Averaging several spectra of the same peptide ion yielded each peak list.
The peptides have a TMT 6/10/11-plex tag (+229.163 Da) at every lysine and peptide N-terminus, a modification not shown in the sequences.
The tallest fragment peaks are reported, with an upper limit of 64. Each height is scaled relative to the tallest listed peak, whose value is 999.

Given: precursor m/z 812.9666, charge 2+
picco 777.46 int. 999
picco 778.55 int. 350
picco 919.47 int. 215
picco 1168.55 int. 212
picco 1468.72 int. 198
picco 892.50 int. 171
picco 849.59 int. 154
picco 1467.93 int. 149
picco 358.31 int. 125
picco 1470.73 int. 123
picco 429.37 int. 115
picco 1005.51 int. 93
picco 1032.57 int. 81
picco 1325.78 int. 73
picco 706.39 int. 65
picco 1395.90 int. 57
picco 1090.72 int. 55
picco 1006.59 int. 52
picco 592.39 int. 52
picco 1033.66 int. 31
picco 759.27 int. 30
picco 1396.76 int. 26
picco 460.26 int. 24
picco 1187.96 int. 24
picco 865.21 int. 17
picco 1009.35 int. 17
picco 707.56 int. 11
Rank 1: AGVYLDALGVYVR
Chance of being right: 99%
PTMs: only the fixed ones
Theoretical neutral mass: 1623.9187 Da
Intensity explained: 73%
Stretches of unproven order: A1-G2, G9-R13
Marked peaks:
picco 777.46 int. 999 y7
picco 778.55 int. 350 y7 iso1
picco 919.47 int. 215 b7
picco 1168.55 int. 212 y10
picco 1468.72 int. 198 none
picco 892.50 int. 171 y8
picco 849.59 int. 154 none
picco 1467.93 int. 149 none
picco 358.31 int. 125 b2
picco 1470.73 int. 123 none
picco 429.37 int. 115 a3
picco 1005.51 int. 93 y9
picco 1032.57 int. 81 b8
picco 1325.78 int. 73 none
picco 706.39 int. 65 y6
picco 1395.90 int. 57 none
picco 1090.72 int. 55 none
picco 1006.59 int. 52 y9 iso1
picco 592.39 int. 52 a4
picco 1033.66 int. 31 b8 iso1
picco 759.27 int. 30 none
picco 1396.76 int. 26 none
picco 460.26 int. 24 none
picco 1187.96 int. 24 none
picco 865.21 int. 17 none
picco 1009.35 int. 17 none
picco 707.56 int. 11 y6 iso1

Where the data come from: Source species: Zea mays. Fragmentation used: CID. MS2 resolution: low (0.5 m/z tolerance).